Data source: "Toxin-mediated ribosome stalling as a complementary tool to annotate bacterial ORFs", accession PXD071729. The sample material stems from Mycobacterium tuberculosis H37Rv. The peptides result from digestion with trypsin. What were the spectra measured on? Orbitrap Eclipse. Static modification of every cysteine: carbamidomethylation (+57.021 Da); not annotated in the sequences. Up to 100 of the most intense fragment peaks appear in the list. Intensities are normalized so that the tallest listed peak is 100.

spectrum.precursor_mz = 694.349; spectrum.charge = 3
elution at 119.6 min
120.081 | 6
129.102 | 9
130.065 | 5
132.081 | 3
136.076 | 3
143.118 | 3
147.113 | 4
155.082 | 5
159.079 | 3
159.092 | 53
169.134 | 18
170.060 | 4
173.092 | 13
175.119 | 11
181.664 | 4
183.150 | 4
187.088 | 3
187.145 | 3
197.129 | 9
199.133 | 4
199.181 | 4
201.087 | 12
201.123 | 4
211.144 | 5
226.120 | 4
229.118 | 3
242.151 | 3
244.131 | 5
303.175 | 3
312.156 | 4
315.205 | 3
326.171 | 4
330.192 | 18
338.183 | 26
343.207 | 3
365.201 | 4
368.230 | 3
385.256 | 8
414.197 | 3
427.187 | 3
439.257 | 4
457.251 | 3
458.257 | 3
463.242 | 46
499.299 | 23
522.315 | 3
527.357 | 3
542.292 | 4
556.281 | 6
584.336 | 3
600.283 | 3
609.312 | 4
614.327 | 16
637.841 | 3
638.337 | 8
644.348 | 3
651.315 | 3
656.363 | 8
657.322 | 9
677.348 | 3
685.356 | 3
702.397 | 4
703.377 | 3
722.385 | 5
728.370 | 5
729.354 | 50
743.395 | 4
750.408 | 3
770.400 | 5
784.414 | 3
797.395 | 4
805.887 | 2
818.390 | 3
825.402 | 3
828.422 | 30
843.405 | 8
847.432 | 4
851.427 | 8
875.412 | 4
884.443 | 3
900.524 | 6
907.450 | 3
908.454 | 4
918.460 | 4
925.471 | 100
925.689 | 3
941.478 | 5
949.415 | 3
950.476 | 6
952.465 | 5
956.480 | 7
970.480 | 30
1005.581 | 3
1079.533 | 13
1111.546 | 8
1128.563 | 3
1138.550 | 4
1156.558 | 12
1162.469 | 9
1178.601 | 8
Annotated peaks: y(1) at 175.119, y(3) at 385.256, y(4) at 499.299, y(5) at 614.327, y(6) at 729.354, y(7) at 828.422, y(8) at 925.471, y(8)++ at 463.242, y(9) at 1111.546, y(9)++ at 556.281, y(16)++ at 884.443, b(2) at 201.087, b(6) at 656.363, b(8) at 784.414, b(10) at 970.480, b(11) at 1156.558, y(3)-NH3 at 368.230, y(8)-NH3 at 908.454, b(11)-H2O at 1138.550, a(2) at 173.092, a(11) at 1128.563, int(PV-CO) at 169.134, int(PL-CO) at 183.150, int(PV) at 197.129, int(ID-CO) at 201.123, int(PL) at 211.144, int(ID) at 229.118, int(DK) at 244.131, int(PVD) at 312.156, imm. W at 159.092
Best match: AEIDKVGAGEWPVDDNPLR 99%
PTMs: none
Chemical formula: C91H141N25O31
Explained intensity: 60%
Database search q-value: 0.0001
Protein's organism: Mycobacterium tuberculosis
Stretches of unproven order: A1-E2, D4-V6, G7-A8, G9-E10, P17-L18